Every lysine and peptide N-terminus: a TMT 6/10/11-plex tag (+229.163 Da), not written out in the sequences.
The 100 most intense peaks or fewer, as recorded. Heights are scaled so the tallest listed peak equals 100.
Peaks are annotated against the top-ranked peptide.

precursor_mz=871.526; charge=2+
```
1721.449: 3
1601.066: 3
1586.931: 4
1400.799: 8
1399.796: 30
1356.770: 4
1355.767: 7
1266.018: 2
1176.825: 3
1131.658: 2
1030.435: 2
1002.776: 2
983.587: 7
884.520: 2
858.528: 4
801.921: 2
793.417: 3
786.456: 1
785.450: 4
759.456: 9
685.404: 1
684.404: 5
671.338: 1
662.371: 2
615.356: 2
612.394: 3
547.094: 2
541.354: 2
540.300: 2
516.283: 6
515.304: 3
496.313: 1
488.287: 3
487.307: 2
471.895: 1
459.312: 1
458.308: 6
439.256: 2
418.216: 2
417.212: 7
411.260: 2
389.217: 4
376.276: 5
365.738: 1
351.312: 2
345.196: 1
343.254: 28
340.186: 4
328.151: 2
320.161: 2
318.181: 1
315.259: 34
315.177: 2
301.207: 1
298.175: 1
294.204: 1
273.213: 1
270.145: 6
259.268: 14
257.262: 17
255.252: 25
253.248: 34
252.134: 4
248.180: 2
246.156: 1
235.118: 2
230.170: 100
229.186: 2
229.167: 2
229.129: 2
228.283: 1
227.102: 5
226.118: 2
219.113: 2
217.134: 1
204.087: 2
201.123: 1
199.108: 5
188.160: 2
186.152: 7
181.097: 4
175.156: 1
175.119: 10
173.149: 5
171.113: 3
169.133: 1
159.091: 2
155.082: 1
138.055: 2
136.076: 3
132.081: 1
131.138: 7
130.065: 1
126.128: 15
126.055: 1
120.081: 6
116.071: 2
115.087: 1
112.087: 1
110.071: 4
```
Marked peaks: 175.119 -> y1 | 246.156 -> y2 | 458.308 -> y4 | 684.404 -> y6 | 785.450 -> y7 | 884.520 -> y8 | 983.587 -> y9 | 1399.796 -> y13 | 343.254 -> b1 | 541.354 -> b3 | 612.394 -> b4 | 759.456 -> b5 | 858.528 -> b6 | 229.129 -> y2-17 | 315.259 -> a1 | 252.134 -> internal PTA-18 | 270.145 -> internal PTA | 298.175 -> internal VTP | 318.181 -> internal AFV | 320.161 -> internal TAF | 328.151 -> internal TPE | 340.186 -> internal PEL | 417.212 -> internal PTAF | 439.256 -> internal PELV | 516.283 -> internal PTAFV | 112.087 -> imm. R-17 | 120.081 -> imm. F | 230.170 -> cleaved tag | 126.128 -> tag reporter | 131.138 -> tag reporter | 418.216 -> internal PTAF M+1 | 459.312 -> y4 M+1 | 685.404 -> y6 M+1 | 786.456 -> y7 M+1 | 1400.799 -> y13 M+1
Top candidate: IPTAFVVTPELVAR, probability 0.99
Mods: only the fixed ones | Elemental formula: C79[13C]4H137N18[15N]O21 | Explained intensity: 58% | Cleavages seen: 10 of 13 | Source protein: Eukaryotic translation initiation factor 3 subunit C (KIW84_041346, A0A9D5AR12) | Precursor neutral mass: 1741.037 Da

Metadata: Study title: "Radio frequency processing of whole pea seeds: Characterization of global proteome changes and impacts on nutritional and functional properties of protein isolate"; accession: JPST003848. Taxon: Lathyrus oleraceus subsp. oleraceus. Experimental condition: material: seed protein isolate. Enzyme used for proteolysis: trypsin. Instrument | Q Exactive.